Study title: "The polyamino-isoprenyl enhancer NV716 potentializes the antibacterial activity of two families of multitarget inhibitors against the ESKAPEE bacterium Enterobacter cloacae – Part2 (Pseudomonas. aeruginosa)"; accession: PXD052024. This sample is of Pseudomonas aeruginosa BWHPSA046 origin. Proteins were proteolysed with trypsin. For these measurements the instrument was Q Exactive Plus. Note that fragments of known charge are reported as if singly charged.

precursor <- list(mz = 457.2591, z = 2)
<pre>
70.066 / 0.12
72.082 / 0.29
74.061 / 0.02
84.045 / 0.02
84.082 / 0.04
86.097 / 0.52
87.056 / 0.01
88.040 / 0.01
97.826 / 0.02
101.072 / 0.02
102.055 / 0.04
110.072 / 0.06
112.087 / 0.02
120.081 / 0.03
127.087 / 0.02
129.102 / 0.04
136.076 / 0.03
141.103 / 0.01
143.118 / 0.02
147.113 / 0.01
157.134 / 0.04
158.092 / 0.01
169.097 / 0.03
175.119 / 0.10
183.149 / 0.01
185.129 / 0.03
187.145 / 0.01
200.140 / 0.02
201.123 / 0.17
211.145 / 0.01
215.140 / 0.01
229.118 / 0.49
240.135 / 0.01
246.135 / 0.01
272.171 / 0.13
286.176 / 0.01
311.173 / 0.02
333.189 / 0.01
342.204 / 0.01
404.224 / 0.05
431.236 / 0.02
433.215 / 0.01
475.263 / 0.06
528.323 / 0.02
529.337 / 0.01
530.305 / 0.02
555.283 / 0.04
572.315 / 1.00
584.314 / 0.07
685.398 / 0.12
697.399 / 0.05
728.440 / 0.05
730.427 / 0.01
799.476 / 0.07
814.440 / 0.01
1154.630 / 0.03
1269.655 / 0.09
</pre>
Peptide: VEIPAAASR
ID confidence: 99%
Modifications: none | Calculated monoisotopic mass: 912.5029 Da | Backbone bonds with an ion: 7 of 8
Identified fragments:
70.066: immonium P
72.082: immonium V
84.045: immonium E-H2O
86.097: immonium L/I
102.055: immonium E
112.087: immonium R-NH3
141.103: int. PA-CO
158.092: y1-NH3
169.097: int. PA
175.119: y1
183.149: int. IP-CO
201.123: a2
211.145: int. IP
229.118: b2
240.135: int. PAA
311.173: int. PAAA
333.189: y3
342.204: b3
404.224: y4
475.263: y5
555.283: y6-NH3
572.315: y6
685.398: y7
814.440: y8